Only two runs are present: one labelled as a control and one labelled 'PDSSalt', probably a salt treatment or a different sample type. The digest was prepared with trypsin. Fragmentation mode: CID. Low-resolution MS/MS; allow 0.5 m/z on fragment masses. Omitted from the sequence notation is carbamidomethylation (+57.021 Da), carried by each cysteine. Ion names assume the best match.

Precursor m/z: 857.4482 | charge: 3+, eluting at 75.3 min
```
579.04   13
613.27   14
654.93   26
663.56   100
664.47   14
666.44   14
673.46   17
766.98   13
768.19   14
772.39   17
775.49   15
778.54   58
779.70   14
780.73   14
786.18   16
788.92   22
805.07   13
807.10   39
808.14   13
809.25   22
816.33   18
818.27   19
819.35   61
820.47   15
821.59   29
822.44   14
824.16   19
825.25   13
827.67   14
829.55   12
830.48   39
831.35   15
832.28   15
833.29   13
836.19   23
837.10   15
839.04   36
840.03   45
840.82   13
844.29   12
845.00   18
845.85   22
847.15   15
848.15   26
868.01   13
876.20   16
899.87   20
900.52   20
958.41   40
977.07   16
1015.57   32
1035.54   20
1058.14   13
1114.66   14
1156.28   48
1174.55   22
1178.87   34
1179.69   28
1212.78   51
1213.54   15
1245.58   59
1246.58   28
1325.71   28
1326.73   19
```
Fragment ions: 663.56 y12^2+, 1245.58 b11, 778.54 b14^2+, 1212.78 b22^2+, 1156.28 b21^2+, 958.41 b8, 807.10 y15^2+, 1015.57 y9, 1325.71 y12, 1246.58 b11 isotope, 1174.55 b10, 899.87 b16^2+, 1035.54 b19^2+, 1326.73 y12 isotope, 772.39 y7, 1114.66 y10
Leading candidate: YPLNEELVSEAPNVNETAVQLIK
Chance of being right: 90%
Modifications: none; Calculated monoisotopic mass: 2569.3275 Da; Precursor mass error: -1.9 ppm; Matched intensity: 39%; Cleavages seen: 9 of 22; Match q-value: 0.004